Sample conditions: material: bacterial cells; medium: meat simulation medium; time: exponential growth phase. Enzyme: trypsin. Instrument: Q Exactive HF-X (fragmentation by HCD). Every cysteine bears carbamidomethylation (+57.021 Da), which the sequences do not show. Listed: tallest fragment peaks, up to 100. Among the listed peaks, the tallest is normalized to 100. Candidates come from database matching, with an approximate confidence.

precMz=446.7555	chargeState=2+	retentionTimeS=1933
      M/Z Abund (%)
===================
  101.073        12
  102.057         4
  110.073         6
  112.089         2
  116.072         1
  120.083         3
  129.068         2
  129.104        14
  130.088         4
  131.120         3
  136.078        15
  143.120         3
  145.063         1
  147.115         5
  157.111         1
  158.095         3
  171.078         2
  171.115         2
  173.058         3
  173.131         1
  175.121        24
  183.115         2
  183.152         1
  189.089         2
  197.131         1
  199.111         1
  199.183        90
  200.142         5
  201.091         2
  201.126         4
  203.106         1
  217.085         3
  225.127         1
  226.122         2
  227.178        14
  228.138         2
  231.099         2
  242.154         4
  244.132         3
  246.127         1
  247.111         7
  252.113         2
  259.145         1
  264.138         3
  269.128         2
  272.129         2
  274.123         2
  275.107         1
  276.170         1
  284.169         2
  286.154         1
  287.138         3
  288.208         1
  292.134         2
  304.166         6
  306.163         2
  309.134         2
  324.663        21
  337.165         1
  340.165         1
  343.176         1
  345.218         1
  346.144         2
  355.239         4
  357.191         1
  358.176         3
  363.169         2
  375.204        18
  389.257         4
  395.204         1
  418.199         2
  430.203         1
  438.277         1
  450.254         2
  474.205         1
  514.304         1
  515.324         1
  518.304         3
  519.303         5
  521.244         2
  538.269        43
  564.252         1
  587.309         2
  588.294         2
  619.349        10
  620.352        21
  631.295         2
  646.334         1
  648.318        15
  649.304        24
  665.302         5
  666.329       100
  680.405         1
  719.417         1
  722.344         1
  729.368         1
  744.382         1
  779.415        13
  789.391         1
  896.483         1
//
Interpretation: LIQYAER
Match confidence: 99%
Explained intensity: 70%
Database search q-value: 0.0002
Measured neutral mass: 891.496 Da
Order taken from the database: none
Peaks accounted for:
immonium Q 101.073
immonium E 102.057
immonium R-NH3 112.089
immonium Y 136.078
y1-H2O 157.111
y1-NH3 158.095
y1 175.121
a2 199.183
internal-AE 201.091
b2 227.178
internal-IQ 242.154
internal-QY-CO 264.138
y2-H2O 286.154
y2-NH3 287.138
internal-QY 292.134
y2 304.166
y5-H2O^2 324.663
b3 355.239
y3-H2O 357.191
y3-NH3 358.176
internal-QYA 363.169
y3 375.204
b4 518.304
y4-NH3 521.244
y4 538.269
y5-H2O 648.318
y5-NH3 649.304
y5 666.329
y6 779.415